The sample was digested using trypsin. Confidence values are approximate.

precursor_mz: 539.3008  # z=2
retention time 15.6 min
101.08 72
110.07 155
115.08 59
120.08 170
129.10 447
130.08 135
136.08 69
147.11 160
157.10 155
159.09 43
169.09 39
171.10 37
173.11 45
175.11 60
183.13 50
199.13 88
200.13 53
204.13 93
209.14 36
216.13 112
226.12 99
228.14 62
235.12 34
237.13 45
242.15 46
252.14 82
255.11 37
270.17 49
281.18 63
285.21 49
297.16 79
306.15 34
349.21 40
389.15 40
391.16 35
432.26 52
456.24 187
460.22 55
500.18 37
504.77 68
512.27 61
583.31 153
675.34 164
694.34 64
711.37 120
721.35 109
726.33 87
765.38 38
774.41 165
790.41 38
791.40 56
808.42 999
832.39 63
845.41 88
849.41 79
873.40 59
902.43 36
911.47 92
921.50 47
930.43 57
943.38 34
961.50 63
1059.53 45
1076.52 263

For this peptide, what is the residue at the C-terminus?
Lysine, written K.

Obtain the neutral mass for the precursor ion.
That works out to 1076.587 Da: (m/z − 1.00728) × 2.

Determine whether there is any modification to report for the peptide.
The answer is no.

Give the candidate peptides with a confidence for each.
GVLPQAYTTK, confident, 99%

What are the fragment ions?
- y_3, 349.21
- y_4, 512.27
- y_5, 583.31
- y_6, 711.37
- y_7, 808.42
- y_8, 921.50
- b_2, 157.10
- y_6-NH3, 694.34
- y_7-H2O, 790.41
- y_7-NH3, 791.40
- a_2, 129.10
- int(PQA), 297.16
- int(PQAY), 460.22
- imm(Y), 136.08